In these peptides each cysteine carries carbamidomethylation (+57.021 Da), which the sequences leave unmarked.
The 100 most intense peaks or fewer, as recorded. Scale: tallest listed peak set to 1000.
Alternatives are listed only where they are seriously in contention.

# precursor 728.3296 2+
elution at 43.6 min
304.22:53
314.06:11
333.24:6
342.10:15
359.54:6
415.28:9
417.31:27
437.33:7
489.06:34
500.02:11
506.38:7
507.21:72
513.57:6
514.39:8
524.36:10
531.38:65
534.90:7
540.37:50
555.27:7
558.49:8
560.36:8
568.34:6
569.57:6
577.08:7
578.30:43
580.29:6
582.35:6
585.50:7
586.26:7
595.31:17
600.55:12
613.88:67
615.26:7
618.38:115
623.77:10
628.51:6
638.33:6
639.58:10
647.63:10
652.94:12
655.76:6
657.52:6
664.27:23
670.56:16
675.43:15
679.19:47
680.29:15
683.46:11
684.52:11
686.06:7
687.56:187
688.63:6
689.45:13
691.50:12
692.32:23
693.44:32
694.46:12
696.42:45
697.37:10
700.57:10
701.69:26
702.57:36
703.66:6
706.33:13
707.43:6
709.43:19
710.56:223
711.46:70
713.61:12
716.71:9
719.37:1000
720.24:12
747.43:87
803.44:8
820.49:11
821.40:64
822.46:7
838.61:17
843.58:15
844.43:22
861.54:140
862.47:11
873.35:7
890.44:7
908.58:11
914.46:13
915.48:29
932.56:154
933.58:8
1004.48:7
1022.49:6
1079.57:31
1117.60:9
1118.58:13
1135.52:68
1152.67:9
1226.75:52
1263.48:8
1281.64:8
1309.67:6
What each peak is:
precursor-H2O++	719.37
y8	932.56
y7	861.54
y5	618.38
y6	747.43
b4-NH3	507.21
b10-NH3	1135.52
y10++	613.88
y4	531.38
b7-NH3	821.40
y2	304.22
y10	1226.75
y9++	540.37
b5-NH3	578.30
y9	1079.57
y8-NH3	915.48
y3	417.31
b6-NH3	692.32
y7-NH3	844.43
y7 M+1	862.47
y8 M+1	933.58
b7-NH3 M+1	822.46
Proposed peptide: QTFM(+15.99)ANESNIER [secure, 99%]
PTMs: oxidation on M4 | Calculated monoisotopic mass: 1454.6460 Da | Precursor error: -0.9 ppm | Backbone bonds with an ion: 9 of 11 | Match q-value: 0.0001 | From protein: Large ribosomal subunit protein uL13 (rplM, A6QJ60) | Organism: Staphylococcus aureus

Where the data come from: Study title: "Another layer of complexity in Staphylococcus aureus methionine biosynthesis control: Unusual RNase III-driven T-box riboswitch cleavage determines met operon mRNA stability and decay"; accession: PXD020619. In terms of species, the sample is from Staphylococcus aureus subsp. aureus str. Newman. Proteins were cut into peptides with trypsin. MS/MS fragmentation: CID. Low-resolution MS/MS; allow 0.5 m/z on fragment masses.